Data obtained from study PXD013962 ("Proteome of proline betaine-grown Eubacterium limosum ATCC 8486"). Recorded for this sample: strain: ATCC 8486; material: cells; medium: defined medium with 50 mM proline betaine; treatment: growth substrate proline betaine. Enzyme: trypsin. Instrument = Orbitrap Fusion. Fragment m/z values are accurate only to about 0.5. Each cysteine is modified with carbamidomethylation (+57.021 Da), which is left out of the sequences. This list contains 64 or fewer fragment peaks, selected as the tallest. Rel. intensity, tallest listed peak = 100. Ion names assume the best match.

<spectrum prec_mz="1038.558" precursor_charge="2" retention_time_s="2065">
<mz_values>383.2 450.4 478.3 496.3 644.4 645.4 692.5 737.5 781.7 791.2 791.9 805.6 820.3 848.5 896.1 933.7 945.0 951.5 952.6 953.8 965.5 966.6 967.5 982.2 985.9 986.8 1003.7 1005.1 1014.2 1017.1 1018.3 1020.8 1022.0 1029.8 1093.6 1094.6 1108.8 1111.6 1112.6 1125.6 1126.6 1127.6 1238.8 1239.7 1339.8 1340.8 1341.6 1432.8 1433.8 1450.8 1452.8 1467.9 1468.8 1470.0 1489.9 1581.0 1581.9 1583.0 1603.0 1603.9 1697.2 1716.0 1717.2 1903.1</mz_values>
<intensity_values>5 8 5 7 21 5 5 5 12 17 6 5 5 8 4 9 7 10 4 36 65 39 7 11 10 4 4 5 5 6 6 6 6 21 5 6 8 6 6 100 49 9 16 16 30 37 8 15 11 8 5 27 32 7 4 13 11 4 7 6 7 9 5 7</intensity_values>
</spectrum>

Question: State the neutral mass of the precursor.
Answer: The neutral mass is 2075.101 Da, from (m/z − 1.00728) × 2.

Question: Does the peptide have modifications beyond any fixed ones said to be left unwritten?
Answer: No reportable modification.

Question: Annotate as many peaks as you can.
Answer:
* 478.3 = b(5)-H2O
* 496.3 = b(5)
* 644.4 = y(5)
* 645.4 = y(5) isotope
* 737.5 = b(7)
* 781.7 = y(6)
* 791.2 = y(13)++
* 820.3 = b(8)-H2O
* 848.5 = y(14)++
* 896.1 = y(15)-H2O++
* 933.7 = b(9)-H2O
* 951.5 = b(9)
* 952.6 = b(9) isotope
* 953.8 = y(16)++
* 965.5 = y(8)
* 966.6 = y(8) isotope
* 982.2 = y(17)++
* 1029.8 = parent-H2O++
* 1093.6 = b(10)-H2O
* 1094.6 = b(10)-NH3
* 1111.6 = b(10)
* 1125.6 = y(9)
* 1126.6 = y(9) isotope
* 1238.8 = y(10)
* 1239.7 = y(10) isotope
* 1339.8 = y(11)
* 1432.8 = b(13)
* 1433.8 = b(13) isotope
* 1450.8 = y(12)-NH3
* 1467.9 = y(12)
* 1489.9 = b(14)
* 1581.0 = y(13)
* 1581.9 = y(13) isotope
* 1603.0 = b(15)
* 1603.9 = b(15) isotope
* 1716.0 = b(16)
* 1717.2 = b(16) isotope

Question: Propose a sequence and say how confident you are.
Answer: LGPLDIQTICPSHGLIWR, 99%

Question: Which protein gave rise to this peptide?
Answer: FprA family A-type flavoprotein (B2M23_13885, A0AAC9QVL5), residues 213 to 230 (not unique: other genes encoding it, 2).

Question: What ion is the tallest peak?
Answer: The peak at m/z 1125.6 is assigned to y(9), which represents the last 9 residues (CPSHGLIWR), charge 1+.

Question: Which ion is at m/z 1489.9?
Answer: m/z 1489.9 represents b(14), namely the first 14 residues (LGPLDIQTICPSHG), charge 1+.